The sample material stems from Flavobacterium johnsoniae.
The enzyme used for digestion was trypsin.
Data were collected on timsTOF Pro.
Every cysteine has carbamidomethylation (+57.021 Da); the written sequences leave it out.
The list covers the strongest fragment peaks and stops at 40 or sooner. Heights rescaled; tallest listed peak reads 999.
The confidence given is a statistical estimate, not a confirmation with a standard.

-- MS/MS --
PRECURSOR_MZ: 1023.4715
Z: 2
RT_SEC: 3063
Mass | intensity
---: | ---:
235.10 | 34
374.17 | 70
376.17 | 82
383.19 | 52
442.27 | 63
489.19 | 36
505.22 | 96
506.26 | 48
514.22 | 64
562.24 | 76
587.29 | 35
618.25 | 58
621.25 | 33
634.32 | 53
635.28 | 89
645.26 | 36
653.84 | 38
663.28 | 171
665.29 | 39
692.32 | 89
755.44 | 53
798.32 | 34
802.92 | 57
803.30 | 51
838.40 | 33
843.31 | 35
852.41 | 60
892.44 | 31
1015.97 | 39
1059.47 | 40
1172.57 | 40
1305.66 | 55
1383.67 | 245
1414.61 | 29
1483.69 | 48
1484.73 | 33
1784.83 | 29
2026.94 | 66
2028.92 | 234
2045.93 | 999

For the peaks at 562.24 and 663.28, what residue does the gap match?
The difference is 101.04, which corresponds to threonine (T), residue mass 101.05.

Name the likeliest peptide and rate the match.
{"MMLEGTPNLDFYQEMVK": "very strong, 99%"}

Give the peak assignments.
a2 (235.10) | b3 (376.17) | b4 (505.22) | y4 (506.26) | b5 (562.24) | int. PNLDF (587.29) | y5 (634.32) | b6 (663.28) | y15 2+ (892.44) | y8 (1059.47) | y9 (1172.57) | y11 (1383.67) | y12 (1484.73)

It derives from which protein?
tRNA uridine 5-carboxymethylaminomethyl modification enzyme MnmG (mnmG, A5FL86), residues 109 to 125.

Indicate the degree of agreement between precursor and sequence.
The calculated value is m/z 1023.4727, and the resulting error is -1.2 ppm.